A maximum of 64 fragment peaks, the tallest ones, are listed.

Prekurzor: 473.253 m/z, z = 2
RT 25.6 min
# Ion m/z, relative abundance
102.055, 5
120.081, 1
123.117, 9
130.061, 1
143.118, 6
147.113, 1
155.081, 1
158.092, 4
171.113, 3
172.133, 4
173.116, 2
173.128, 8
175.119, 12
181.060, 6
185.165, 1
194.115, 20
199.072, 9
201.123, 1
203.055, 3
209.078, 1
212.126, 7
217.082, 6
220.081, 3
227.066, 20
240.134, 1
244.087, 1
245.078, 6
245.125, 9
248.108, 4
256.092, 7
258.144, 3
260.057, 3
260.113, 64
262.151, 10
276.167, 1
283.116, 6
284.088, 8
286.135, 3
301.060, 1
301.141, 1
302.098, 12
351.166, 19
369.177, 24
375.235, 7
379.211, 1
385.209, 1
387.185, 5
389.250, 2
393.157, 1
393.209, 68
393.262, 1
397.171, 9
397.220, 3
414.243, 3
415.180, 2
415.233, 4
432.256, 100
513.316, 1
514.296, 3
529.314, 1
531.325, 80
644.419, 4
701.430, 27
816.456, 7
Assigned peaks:
y1: 175.119
y2: 262.151
y3: 375.235
y4: 432.256
y5: 531.325
y7: 701.430
y8: 816.456
b2: 245.078
b3: 302.098
b4: 415.180
y1-NH3: 158.092
y2-NH3: 245.125
y4-H2O: 414.243
y4-NH3: 415.233
y5-H2O: 513.316
y5-NH3: 514.296
b2-H2O: 227.066
b3-H2O: 284.088
b4-H2O: 397.171
a1: 102.055
a2: 217.082
a4: 387.185
int(GL-CO): 143.118
int(GL): 171.113
int(LS-CO): 173.128
int(LS): 201.123
int(GLS-H2O): 240.134
int(GLS): 258.144
int(DGLV): 385.209
Top candidate: EDGLVGLSR
How sure: secure
PTMs: none; Cleavages seen: 8 of 8; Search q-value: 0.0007; From protein: ABC-type transport system, glycine betaine/carnitine/choline permease (opuCC, Q18A95); Residues: 392-400; Species: Clostridioides difficile; Neutral mass: 944.491 Da

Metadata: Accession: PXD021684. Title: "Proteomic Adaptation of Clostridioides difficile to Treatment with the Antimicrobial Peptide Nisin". Sample from Clostridioides difficile 630. Sonication lysis, membrane enrichment by ultracentrifugation with high-salt/carbonate washes, cytosolic supernatant; SDS-PAGE, lanes cut into slices, in-gel trypsin digestion; nanoLC C18 80 min gradient; cytosol on LTQ Orbitrap XL top5, membrane on Q Exactive top10. Recorded for this sample: strain: 630Δerm; genotype: wild type; material: cells; medium: brain heart infusion; treatment: none (control, before nisin); time: 0 min; extract: membrane fraction; method: Q Exactive, top10 DDA. Enzyme used for proteolysis: trypsin. Fragmentation was done with HCD.